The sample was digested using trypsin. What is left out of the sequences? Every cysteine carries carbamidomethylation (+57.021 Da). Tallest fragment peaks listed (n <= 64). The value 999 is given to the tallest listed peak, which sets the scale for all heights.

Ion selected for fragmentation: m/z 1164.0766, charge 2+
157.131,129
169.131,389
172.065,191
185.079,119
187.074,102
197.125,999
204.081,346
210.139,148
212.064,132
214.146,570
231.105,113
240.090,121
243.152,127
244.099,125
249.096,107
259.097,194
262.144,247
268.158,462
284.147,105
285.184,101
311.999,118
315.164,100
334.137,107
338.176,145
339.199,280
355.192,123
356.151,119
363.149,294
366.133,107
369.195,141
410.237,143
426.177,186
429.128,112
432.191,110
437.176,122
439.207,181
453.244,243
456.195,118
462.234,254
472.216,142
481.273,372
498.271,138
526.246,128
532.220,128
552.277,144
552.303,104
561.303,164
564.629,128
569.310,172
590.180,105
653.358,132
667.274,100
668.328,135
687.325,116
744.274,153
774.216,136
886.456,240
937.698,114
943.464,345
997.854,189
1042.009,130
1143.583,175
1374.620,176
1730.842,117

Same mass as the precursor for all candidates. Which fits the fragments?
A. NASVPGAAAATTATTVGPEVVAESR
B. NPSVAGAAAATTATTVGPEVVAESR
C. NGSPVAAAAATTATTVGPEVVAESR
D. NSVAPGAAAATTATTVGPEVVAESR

Chosen: C (NGSPVAAAAATTATTVGPEVVAESR). Totals of matched b and y ions: 9 for A, 9 for B, 12 for C and 9 for D.

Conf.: confident
Annotation:
172.065 b2
231.105 a3
259.097 b3
262.144 y2
268.158 internal-PVA
315.164 internal-AAAT
339.199 internal-PVAA
355.192 internal-SPVA
356.151 b4
410.237 internal-PVAAA
462.234 y4
481.273 internal-PVAAAA
526.246 b6
561.303 y5
668.328 b8
886.456 y8
943.464 y9
1143.583 y11
1730.842 y18